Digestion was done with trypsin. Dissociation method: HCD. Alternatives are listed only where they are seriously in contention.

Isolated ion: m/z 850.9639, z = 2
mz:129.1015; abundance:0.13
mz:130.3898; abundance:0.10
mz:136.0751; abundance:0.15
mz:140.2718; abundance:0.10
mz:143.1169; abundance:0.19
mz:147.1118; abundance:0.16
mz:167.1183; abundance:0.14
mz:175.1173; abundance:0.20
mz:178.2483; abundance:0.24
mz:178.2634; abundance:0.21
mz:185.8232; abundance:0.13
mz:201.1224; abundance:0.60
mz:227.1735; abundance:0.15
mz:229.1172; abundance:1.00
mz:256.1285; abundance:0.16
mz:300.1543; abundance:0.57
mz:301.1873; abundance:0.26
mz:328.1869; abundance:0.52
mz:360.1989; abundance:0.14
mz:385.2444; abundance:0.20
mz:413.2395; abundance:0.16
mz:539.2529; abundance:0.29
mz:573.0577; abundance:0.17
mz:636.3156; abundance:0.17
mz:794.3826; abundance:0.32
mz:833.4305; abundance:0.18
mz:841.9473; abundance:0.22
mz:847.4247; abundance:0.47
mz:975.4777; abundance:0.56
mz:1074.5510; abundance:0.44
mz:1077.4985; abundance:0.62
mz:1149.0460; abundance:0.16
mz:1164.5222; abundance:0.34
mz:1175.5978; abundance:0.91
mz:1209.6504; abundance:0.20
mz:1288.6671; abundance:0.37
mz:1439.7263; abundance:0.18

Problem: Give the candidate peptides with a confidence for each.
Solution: LADLLTVQTSLADNAR
Probability: 98%

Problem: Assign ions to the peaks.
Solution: 175.1173: y1, 360.1989: y3, 847.4247: y8, 975.4777: y9, 1074.5510: y10, 1175.5978: y11, 1288.6671: y12, 300.1543: b3, 413.2395: b4, 167.1183: b2-H2O, 1209.6504: b12-NH3, 385.2444: a4, 841.9473: parent-H2O^2

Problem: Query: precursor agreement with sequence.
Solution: Using the theoretical m/z of 850.9625, one obtains an error of +1.6 ppm.

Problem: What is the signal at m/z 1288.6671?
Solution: The annotation at m/z 1288.6671 is y12, which stands for the last 12 residues (LTVQTSLADNAR), charge 1+.